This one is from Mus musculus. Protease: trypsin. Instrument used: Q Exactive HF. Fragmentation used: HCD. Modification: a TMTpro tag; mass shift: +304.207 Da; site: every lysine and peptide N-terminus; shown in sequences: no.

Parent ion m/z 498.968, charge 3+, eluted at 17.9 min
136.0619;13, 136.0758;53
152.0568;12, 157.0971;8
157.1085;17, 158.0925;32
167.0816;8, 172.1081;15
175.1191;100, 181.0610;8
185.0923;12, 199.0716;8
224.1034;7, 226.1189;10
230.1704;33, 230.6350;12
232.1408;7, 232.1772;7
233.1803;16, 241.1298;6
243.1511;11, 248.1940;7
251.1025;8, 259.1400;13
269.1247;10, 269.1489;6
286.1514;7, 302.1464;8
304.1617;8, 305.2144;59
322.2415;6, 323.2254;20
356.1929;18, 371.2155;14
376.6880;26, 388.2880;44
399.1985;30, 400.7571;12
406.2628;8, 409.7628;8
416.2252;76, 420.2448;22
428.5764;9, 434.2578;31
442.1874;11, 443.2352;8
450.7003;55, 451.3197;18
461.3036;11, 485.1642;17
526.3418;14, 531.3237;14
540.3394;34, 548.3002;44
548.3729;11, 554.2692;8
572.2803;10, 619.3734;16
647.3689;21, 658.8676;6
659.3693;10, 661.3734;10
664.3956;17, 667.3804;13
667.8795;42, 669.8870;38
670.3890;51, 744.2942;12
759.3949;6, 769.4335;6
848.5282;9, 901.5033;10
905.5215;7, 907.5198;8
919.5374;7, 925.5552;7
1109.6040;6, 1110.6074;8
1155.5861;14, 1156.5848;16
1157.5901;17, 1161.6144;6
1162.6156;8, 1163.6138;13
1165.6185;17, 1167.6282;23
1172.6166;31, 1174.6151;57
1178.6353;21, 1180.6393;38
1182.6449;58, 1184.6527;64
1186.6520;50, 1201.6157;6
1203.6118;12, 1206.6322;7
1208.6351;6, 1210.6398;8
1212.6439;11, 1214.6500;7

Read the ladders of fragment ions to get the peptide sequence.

The precursor, m/z 498.968 with charge state 3+, has neutral mass 1493.882 Da.

The y ions, taken from the C-terminus, build up from water plus a proton (19.018):
y1 175.1191: +156.1013 = R
y2 232.1408: +57.0217 = G
y4 416.2252: +184.0844 = a gap (could be P + S, in either order)
y5 848.5282: +432.3030 = K(+304.21)
Delta (MH+ - last y): 646.36 = residues not identified by this step

b series, reading in from the N-terminus, initial value a proton (1.007):
b1 434.2578: +433.2505 = E with the terminal +304.21
b2 548.3002: +114.0424 = N
b3 647.3689: +99.0687 = V

What the steps support is ENVK[184.0844]GR; they leave the rest open.

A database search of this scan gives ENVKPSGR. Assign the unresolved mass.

- PS: calculated 184.085, observed 184.0844
Peptide mass: 1493.881 Da (calculated).

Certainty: 99%
Peak identities: y1+ at 175.1191, y2+ at 232.1408, y4+ at 416.2252, y5+ at 848.5282, y7++ at 531.3237, b1+ at 434.2578, b2+ at 548.3002, b3+ at 647.3689, b4++ at 540.3394, y1-H2O+ at 157.1085, y1-NH3+ at 158.0925, y3-NH3+ at 302.1464, y4-NH3+ at 399.1985, a1+ at 406.2628, a3+ at 619.3734, cleaved tag at 305.2144